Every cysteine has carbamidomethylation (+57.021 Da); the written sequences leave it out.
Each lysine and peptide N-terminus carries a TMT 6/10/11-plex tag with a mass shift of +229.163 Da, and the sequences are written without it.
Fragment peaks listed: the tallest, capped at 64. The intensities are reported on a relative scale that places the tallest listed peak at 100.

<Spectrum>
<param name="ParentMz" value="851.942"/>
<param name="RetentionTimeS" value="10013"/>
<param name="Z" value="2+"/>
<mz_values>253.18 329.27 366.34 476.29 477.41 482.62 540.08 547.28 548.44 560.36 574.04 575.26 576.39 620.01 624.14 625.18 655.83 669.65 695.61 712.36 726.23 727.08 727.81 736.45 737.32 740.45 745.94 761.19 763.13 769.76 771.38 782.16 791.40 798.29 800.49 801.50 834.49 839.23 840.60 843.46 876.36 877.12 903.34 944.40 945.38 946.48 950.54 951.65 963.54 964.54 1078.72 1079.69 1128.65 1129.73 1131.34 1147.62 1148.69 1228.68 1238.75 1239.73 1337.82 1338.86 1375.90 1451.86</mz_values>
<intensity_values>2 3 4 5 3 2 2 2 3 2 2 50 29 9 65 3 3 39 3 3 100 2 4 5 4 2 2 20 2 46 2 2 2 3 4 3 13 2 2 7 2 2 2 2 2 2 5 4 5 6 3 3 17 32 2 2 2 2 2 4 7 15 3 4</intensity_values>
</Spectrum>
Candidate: VFVPQYDCVISF - 99%
Cleavages seen: 8 of 11; Source protein: Ribonuclease TUDOR 1 (PAPYR_394, A0ABQ8UVL2); Position in protein: 519-530; Specificity: one end was not made by the enzyme
Interpreted peaks:
253.18	y2
366.34	y3
740.45	y6
1128.65	y9
329.27	b1
476.29	b2
575.26	b3
800.49	b5
963.54	b6
1078.72	b7
1337.82	b9
946.48	b6-NH3
801.50	b5 13C

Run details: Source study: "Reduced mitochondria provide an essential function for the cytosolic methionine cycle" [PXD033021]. The sample was prepared from Paratrimastix pyriformis. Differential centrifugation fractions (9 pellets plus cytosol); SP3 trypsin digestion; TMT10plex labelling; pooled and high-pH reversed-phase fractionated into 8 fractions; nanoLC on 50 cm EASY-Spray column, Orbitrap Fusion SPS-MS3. Sample conditions: material: cells; tmt channels: differential centrifugation subcellular fractions (LOPIT). Cleaved with trypsin. Peptides were fragmented with CID and the spectra were recorded on Orbitrap Fusion. Fragments were measured at unit resolution, so match them within 0.5 m/z.